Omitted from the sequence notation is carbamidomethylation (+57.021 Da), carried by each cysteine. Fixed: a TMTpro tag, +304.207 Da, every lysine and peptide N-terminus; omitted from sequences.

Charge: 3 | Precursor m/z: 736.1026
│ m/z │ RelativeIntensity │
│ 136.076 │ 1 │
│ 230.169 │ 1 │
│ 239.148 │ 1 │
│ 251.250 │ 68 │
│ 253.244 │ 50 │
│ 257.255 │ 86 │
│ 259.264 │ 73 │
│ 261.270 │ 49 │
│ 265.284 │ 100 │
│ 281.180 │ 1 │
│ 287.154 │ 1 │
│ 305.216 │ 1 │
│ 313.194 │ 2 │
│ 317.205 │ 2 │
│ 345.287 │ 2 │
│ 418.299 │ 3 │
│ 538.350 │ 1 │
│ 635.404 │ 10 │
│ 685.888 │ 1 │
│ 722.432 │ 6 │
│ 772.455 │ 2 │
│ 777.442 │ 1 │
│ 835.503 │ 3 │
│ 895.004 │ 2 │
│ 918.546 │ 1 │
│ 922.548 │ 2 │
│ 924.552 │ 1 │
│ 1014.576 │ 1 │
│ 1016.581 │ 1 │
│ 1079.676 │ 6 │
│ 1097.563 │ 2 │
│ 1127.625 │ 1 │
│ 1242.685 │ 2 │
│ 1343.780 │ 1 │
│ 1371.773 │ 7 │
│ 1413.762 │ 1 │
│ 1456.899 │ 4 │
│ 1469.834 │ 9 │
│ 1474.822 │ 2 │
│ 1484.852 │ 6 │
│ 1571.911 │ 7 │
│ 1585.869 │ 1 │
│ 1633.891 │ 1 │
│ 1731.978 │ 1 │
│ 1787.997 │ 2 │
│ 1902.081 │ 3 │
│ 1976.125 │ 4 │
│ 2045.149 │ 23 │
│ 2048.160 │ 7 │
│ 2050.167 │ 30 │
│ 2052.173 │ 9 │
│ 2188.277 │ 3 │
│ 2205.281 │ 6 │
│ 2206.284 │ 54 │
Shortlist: {"LGGKDYELSPSK": "90%"}
Modifications: only the fixed ones
Theoretical neutral mass: 2205.2827 Da
Intensity explained: 16%
Cleavages seen: 7 of 11
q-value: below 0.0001
Source protein: Cathepsin D (Ctsd, G3I4W7)
Residues: 338-349
Organism: Cricetulus griseus
Neutral mass: 2205.286 Da
Residues whose order the peaks leave open: G3-D5, Y6-E7, S11-K12
Ion assignments:
2206.28 precursor+
635.40 y3+
1371.77 b7+
1571.91 b9+
1484.85 b8+
1079.68 b5+
722.43 y4+
418.30 b1+
895.00 y11++
136.08 Y immonium
1731.98 y10+
1127.63 y7+
538.35 y2+
777.44 b9-H2O++
1343.78 a7+
305.22 tag ion

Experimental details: The sample material stems from Cricetulus griseus. Digestion protease: trypsin. The experiment used timsTOF Pro as its mass spectrometer.